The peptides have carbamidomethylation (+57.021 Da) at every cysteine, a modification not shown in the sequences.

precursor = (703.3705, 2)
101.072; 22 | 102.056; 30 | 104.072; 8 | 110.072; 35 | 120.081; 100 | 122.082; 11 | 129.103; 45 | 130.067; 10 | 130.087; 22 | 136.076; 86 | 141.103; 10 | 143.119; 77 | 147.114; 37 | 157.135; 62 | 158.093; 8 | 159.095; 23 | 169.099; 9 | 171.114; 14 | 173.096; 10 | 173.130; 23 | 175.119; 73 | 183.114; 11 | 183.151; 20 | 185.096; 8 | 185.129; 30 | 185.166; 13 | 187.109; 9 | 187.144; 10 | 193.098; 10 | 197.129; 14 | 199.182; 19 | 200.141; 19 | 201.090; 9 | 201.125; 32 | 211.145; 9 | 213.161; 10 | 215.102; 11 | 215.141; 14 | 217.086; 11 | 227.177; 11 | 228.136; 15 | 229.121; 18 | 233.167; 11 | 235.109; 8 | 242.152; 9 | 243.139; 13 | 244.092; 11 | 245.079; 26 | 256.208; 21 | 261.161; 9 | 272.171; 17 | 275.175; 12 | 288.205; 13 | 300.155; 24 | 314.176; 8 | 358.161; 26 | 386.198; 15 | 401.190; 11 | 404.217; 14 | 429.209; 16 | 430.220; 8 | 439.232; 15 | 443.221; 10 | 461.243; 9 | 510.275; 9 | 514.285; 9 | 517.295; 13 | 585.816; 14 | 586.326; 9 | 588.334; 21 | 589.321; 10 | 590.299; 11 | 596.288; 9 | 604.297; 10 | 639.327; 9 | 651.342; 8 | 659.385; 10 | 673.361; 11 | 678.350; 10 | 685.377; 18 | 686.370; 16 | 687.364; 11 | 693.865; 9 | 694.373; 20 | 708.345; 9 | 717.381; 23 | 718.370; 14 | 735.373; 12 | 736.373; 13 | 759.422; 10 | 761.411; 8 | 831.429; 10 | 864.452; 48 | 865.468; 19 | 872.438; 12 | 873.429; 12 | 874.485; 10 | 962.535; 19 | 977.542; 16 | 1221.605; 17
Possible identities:
1) ALDELFEAIEQK - 0.99
Modified residues: none
Formula: C63H100N14O22
Precursor error: +9.1 ppm
Share of listed intensity explained: 33%
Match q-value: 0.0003
Protein match: Inverted formin-2 (INF2, Q27J81)
Organism: Homo sapiens
Order taken from the database: A1-L2
Fragment assignments:
120.081: imm F
157.135: a2
864.452: y7
129.103: y1-H2O
147.114: y1
185.129: b2
102.056: imm E
358.161: internal-LDE
300.155: b3
717.381: y6
101.072: imm Q
130.087: y1-NH3
588.334: y5
694.373: prec-H2O++
1221.605: y10
977.542: y8
386.198: y3-H2O
404.217: y3
517.295: y4
275.175: y2
461.243: internal-LFEA

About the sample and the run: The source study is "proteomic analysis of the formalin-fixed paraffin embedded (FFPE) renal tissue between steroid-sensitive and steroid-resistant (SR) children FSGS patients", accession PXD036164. The sample was taken from Homo sapiens. Experimental condition: material: kidney biopsy, formalin-fixed paraffin-embedded; clinical group: focal segmental glomerulosclerosis (children). The enzyme used for digestion was trypsin. Spectra from Q Exactive HF, fragmentation method HCD.